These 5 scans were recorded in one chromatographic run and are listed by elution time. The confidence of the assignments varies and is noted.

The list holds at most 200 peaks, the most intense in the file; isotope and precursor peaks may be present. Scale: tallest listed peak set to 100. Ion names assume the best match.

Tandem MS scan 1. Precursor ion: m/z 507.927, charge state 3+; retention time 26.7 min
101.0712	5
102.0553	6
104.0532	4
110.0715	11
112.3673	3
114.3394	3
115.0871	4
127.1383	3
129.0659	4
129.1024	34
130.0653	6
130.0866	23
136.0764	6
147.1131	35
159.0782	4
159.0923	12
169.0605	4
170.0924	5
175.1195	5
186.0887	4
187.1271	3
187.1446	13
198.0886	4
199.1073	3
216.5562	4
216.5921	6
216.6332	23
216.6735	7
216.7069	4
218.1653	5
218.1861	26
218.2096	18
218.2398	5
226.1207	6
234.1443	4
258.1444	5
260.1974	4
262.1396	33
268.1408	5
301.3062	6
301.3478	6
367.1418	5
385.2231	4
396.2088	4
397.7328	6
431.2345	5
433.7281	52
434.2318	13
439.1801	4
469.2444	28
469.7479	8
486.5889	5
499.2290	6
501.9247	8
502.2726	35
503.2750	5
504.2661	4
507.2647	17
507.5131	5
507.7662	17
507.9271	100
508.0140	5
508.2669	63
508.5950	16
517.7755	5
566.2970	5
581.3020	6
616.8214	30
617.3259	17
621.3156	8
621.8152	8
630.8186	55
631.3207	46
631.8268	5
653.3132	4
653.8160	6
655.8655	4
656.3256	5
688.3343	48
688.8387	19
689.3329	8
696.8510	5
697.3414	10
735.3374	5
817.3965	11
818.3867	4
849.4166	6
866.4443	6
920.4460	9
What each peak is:
| m/z | ion |
|---|---|
| 147.1131 | y1 |
| 262.1396 | y2 |
| 656.3256 | y6 |
| 268.1408 | b2 |
| 866.4443 | b7 |
| 433.7281 | b7²⁺ |
| 469.2444 | b8²⁺ |
| 517.7755 | b9²⁺ |
| 566.2970 | b10²⁺ |
| 630.8186 | b11²⁺ |
| 688.3343 | b12²⁺ |
| 129.1024 | y1-H2O |
| 130.0866 | y1-NH3 |
| 849.4166 | b7-NH3 |
| 501.9247 | parent-H2O³⁺ |
| 507.9271 | parent³⁺ |
| 439.1801 | internal PPED |
| 101.0712 | Imm-Q |
| 102.0553 | Imm-E |
| 434.2318 | b7²⁺ iso1 |
| 469.7479 | b8²⁺ iso1 |
| 631.3207 | b11²⁺ iso1 |
| 631.8268 | b11²⁺ iso2 |
| 688.8387 | b12²⁺ iso1 |
Sequence: [-17.0265]-QRVVREDAPPEDK
Estimated confidence: 0.99
Not ruled out: none
Calculated monoisotopic mass: 1520.7583 Da
Intensity explained: 49%
Backbone bonds with an ion: 7 of 12
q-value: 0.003
Order not shown by the fragments: Q1-R2, V3-D7

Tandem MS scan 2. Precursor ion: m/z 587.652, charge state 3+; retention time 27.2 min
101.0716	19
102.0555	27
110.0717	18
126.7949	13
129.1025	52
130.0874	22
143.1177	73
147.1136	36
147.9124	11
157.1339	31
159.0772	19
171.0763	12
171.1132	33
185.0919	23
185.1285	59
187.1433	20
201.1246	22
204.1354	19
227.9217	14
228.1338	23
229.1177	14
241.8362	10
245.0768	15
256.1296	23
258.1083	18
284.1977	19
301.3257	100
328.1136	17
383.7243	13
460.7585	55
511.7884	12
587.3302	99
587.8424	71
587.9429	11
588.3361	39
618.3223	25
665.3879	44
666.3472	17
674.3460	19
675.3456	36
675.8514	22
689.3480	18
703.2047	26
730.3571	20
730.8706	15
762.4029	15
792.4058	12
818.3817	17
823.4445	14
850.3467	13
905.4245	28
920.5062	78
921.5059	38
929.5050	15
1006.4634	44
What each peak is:
| m/z | ion |
|---|---|
| 147.1136 | y1 |
| 665.3879 | y6 |
| 383.7243 | y7²⁺ |
| 823.4445 | y8 |
| 920.5062 | y9 |
| 460.7585 | y9²⁺ |
| 675.3456 | y14²⁺ |
| 185.1285 | b2 |
| 284.1977 | b3 |
| 129.1025 | y1-H2O |
| 130.0874 | y1-NH3 |
| 666.3472 | y14-H2O²⁺ |
| 730.8706 | y15-NH3²⁺ |
| 157.1339 | a2 |
| 256.1296 | internal TPG |
| 258.1083 | internal GAE |
| 101.0716 | Imm-Q |
| 102.0555 | Imm-E |
| 110.0717 | Imm-H |
| 675.8514 | y14²⁺ iso1 |
| 921.5059 | y9 iso1 |
Sequence: IAVQGAEATPGTPGHARK
Estimated confidence: 0.90
Not ruled out: none
Calculated monoisotopic mass: 1759.9329 Da
Intensity explained: 42%
Backbone bonds with an ion: 8 of 17
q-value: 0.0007
Order not shown by the fragments: I1-A2, G5-T9, P13-R17

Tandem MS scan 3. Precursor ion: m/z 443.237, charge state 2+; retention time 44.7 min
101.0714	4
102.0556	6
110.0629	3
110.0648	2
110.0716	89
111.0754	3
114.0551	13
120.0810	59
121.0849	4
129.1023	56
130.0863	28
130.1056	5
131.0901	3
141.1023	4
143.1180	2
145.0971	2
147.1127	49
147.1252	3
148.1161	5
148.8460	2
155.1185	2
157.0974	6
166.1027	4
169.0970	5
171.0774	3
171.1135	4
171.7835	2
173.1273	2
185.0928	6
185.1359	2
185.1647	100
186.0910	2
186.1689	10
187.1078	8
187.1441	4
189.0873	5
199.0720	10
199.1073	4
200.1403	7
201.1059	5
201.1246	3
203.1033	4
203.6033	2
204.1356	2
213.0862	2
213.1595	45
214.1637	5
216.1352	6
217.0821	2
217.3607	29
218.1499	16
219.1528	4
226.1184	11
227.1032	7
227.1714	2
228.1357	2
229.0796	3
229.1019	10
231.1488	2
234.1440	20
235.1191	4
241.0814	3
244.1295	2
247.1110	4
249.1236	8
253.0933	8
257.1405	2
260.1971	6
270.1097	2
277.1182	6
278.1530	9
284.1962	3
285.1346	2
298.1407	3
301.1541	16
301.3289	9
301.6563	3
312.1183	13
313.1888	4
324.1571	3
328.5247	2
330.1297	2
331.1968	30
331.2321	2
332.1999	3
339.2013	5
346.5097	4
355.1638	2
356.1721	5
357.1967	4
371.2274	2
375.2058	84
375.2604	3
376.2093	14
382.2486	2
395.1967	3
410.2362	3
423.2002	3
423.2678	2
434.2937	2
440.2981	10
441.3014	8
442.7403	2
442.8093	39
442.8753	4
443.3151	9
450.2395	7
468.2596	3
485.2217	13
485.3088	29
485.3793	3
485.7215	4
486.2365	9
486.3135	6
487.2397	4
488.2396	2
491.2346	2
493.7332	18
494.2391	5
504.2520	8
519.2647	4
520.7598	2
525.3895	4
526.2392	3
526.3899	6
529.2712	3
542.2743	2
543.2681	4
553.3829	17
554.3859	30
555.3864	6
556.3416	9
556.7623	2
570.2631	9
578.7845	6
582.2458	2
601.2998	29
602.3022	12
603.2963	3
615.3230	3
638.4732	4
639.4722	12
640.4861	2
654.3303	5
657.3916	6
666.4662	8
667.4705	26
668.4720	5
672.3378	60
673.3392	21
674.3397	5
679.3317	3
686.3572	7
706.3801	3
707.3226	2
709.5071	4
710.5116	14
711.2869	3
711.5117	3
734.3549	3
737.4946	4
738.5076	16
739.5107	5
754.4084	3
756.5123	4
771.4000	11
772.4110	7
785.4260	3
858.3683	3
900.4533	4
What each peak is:
| m/z | ion |
|---|---|
| 147.1127 | y1 |
| 260.1971 | y2 |
| 485.3088 | y4 |
| 556.3416 | y5 |
| 657.3916 | y6 |
| 114.0551 | b1 |
| 229.0796 | b2 |
| 330.1297 | b3 |
| 129.1023 | y1-H2O |
| 130.0863 | y1-NH3 |
| 371.2274 | y3-NH3 |
| 754.4084 | y7-H2O |
| 312.1183 | b3-H2O |
| 101.0714 | Imm-Q |
| 130.1056 | y1-H2O iso1 |
| 131.0901 | y1-NH3 iso1 |
| 148.1161 | y1 iso1 |
Sequence: [+42.0106]-ADTAPQLK
Estimated confidence: 0.90
Not ruled out: none
Calculated monoisotopic mass: 884.4603 Da
Intensity explained: 15%
Backbone bonds with an ion: 6 of 7
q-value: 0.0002
Order not shown by the fragments: P5-Q6
Likely also present: KFEESIHDVAFHPSK/4 at m/z 443.48, with y2 234.1440, y3 331.1968, y4 468.2596, y5 615.3230, y6 686.3572, y7 785.4260, y8 900.4533

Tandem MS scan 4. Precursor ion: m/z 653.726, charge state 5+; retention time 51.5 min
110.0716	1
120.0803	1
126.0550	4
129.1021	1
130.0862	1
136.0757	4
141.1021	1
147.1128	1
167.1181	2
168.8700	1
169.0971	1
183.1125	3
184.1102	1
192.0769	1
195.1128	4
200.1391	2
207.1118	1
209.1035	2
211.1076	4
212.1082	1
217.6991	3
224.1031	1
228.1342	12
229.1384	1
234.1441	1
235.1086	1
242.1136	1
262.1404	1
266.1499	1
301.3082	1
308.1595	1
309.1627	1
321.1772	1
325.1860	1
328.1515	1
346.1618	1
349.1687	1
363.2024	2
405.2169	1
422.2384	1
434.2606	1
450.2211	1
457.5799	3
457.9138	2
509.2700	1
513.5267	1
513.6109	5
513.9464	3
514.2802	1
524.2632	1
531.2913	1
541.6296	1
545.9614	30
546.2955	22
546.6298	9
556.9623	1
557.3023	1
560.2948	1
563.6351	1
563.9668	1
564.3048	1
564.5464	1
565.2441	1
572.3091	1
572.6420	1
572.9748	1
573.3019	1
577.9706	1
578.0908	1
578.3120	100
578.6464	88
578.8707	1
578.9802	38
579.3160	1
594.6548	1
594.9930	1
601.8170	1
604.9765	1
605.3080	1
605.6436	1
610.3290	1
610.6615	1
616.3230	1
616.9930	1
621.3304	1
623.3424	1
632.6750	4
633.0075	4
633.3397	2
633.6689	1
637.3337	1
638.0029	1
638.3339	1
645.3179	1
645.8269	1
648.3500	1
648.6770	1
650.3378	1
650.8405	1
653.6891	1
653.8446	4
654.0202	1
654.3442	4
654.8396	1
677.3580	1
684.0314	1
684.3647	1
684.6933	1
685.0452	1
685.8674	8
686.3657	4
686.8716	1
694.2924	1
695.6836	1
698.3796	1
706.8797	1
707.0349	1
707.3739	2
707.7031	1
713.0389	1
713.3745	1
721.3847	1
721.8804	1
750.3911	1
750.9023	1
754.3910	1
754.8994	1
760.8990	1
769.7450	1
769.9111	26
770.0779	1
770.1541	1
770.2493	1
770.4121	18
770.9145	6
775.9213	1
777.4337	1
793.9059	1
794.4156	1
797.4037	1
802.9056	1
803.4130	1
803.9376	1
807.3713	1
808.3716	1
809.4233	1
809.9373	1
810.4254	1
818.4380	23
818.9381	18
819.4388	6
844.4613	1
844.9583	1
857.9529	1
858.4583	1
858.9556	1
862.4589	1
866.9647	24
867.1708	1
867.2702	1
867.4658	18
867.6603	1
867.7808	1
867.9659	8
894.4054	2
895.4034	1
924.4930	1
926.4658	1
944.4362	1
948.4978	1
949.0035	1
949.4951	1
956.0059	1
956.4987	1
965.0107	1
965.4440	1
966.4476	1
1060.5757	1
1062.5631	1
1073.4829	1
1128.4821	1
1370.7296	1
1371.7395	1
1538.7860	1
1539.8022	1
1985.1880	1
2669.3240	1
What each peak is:
| m/z | ion |
|---|---|
| 147.1128 | y1 |
| 262.1404 | y2 |
| 349.1687 | y3 |
| 450.2211 | y4 |
| 565.2441 | y5 |
| 694.2924 | y6 |
| 807.3713 | y7 |
| 894.4054 | y8 |
| 965.4440 | y9 |
| 926.4658 | y28³⁺ |
| 209.1035 | b2 |
| 346.1618 | b3 |
| 650.3378 | b13²⁺ |
| 706.8797 | b14²⁺ |
| 556.9623 | b18³⁺ |
| 594.6548 | b19³⁺ |
| 948.4978 | b20²⁺ |
| 632.6750 | b20³⁺ |
| 684.0314 | b22³⁺ |
| 713.0389 | b23³⁺ |
| 129.1021 | y1-H2O |
| 130.0862 | y1-NH3 |
| 328.1515 | b3-H2O |
| 110.0716 | Imm-H |
| 136.0757 | Imm-Y |
| 594.9930 | b19³⁺ iso1 |
| 633.0075 | b20³⁺ iso1 |
| 633.3397 | b20³⁺ iso2 |
| 633.6689 | b20³⁺ iso3 |
| 650.8405 | b13²⁺ iso1 |
| 684.3647 | b22³⁺ iso1 |
| 684.6933 | b22³⁺ iso2 |
| 713.3745 | b23³⁺ iso1 |
| 808.3716 | y7 iso1 |
| 895.4034 | y8 iso1 |
| 949.0035 | b20²⁺ iso1 |
| 966.4476 | y9 iso1 |
Sequence: AHHAAGQAVRSGRLGAGALNPGSYASLEDTSDK
Estimated confidence: 0.60
Not ruled out: something unlisted (prob. 0.40)
Likely also present: LNPPPAPPARSPTTELSSK/3 at m/z 654.02, with b2 228.1342, y2 234.1441, y3 321.1772, b3 325.1860, b4 422.2384, y4 434.2606, y13 1370.7296

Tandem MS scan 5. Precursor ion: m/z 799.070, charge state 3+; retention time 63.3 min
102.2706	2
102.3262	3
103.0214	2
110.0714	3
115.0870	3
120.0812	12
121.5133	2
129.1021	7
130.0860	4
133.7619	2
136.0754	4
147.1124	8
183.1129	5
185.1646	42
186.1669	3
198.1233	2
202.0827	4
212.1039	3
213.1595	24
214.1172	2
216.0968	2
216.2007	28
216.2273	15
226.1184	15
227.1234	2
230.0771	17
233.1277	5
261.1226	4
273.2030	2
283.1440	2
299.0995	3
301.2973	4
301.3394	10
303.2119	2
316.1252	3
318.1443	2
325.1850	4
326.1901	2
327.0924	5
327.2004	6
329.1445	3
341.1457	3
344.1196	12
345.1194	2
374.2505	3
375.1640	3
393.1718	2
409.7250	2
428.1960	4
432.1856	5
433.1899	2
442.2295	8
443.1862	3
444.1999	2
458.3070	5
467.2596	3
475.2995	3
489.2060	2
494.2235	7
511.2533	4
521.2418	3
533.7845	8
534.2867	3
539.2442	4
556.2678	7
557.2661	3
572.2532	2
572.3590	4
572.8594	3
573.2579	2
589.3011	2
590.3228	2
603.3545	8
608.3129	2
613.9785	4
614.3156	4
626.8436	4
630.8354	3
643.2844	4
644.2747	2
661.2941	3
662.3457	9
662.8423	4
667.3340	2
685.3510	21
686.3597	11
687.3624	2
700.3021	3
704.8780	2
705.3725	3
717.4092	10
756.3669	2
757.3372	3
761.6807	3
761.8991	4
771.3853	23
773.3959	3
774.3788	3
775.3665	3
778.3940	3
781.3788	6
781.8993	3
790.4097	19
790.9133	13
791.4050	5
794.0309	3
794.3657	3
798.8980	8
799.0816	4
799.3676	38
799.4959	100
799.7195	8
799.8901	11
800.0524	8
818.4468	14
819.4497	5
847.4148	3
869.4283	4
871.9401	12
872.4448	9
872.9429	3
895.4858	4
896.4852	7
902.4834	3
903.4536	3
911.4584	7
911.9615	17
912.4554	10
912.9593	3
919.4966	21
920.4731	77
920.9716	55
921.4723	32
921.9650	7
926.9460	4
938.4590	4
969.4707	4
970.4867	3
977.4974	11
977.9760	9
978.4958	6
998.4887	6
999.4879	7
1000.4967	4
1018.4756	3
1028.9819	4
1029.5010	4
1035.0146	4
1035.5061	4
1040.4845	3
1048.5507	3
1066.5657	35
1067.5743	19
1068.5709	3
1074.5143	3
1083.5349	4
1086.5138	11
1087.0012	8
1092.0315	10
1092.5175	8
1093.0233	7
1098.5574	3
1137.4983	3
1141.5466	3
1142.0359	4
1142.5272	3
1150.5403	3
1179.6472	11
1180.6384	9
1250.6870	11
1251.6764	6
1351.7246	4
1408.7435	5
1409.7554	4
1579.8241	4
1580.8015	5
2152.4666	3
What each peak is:
| m/z | ion |
|---|---|
| 147.1124 | y1 |
| 303.2119 | y2 |
| 374.2505 | y3 |
| 475.2995 | y4 |
| 603.3545 | y6 |
| 717.4092 | y7 |
| 818.4468 | y8 |
| 409.7250 | y8²⁺ |
| 919.4966 | y9 |
| 1066.5657 | y10 |
| 533.7845 | y10²⁺ |
| 1179.6472 | y11 |
| 590.3228 | y11²⁺ |
| 1250.6870 | y12 |
| 1351.7246 | y13 |
| 1408.7435 | y14 |
| 704.8780 | y14²⁺ |
| 761.8991 | y15²⁺ |
| 1579.8241 | y16 |
| 790.4097 | y16²⁺ |
| 871.9401 | y17²⁺ |
| 920.4731 | y18²⁺ |
| 977.4974 | y19²⁺ |
| 1035.0146 | y20²⁺ |
| 1092.0315 | y21²⁺ |
| 1141.5466 | y22²⁺ |
| 213.1595 | b2 |
| 327.2004 | b3 |
| 442.2295 | b4 |
| 556.2678 | b5 |
| 129.1021 | y1-H2O |
| 130.0860 | y1-NH3 |
| 902.4834 | y9-NH3 |
| 1048.5507 | y10-H2O |
| 781.8993 | y16-NH3²⁺ |
| 911.4584 | y18-H2O²⁺ |
| 911.9615 | y18-NH3²⁺ |
| 1083.5349 | y21-NH3²⁺ |
| 539.2442 | b5-NH3 |
| 185.1646 | a2 |
| 202.0827 | internal ND-CO |
| 212.1039 | internal NP |
| 214.1172 | internal VN |
| 216.0968 | internal TN |
| 230.0771 | internal ND |
| 233.1277 | internal PY-CO |
| 261.1226 | internal PY |
| 318.1443 | internal PYG |
| 329.1445 | internal VND |
| 344.1196 | internal NDN |
| 375.1640 | internal NPY |
| 432.1856 | internal NPYG |
| 443.1862 | internal VNDN |
| 489.2060 | internal PYGNG |
| 120.0812 | Imm-F |
| 136.0754 | Imm-Y |
| 186.1669 | a2 iso1 |
| 345.1194 | internal NDN iso1 |
| 433.1899 | internal NPYG iso1 |
| 534.2867 | y10²⁺ iso1 |
| 557.2661 | b5 iso1 |
| 790.9133 | y16²⁺ iso1 |
| 819.4497 | y8 iso1 |
| 872.4448 | y17²⁺ iso1 |
| 872.9429 | y17²⁺ iso2 |
| 912.4554 | y18-NH3²⁺ iso1 |
| 912.9593 | y18-NH3²⁺ iso2 |
| 920.9716 | y18²⁺ iso1 |
| 921.4723 | y18²⁺ iso2 |
| 1067.5743 | y10 iso1 |
| 1068.5709 | y10 iso2 |
| 1409.7554 | y14 iso1 |
Sequence: IVNDNPYGNGTAIFTTNGATARK
Estimated confidence: 0.99
Not ruled out: none
Calculated monoisotopic mass: 2394.1928 Da
Intensity explained: 51%
Backbone bonds with an ion: 21 of 22
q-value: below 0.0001
Order not shown by the fragments: G18-A19

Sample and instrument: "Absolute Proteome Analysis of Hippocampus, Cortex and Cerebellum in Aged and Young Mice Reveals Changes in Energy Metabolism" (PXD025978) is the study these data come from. The sample is from Mus musculus. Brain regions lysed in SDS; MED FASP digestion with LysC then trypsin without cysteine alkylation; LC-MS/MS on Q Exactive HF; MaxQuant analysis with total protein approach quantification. Sample details: strain: C57BL/10J; extract: SDS lysate, MED FASP LysC and trypsin digest. Protein cleavage by trypsin. The mass spectrometer used was Q Exactive HF, with HCD as the fragmentation method.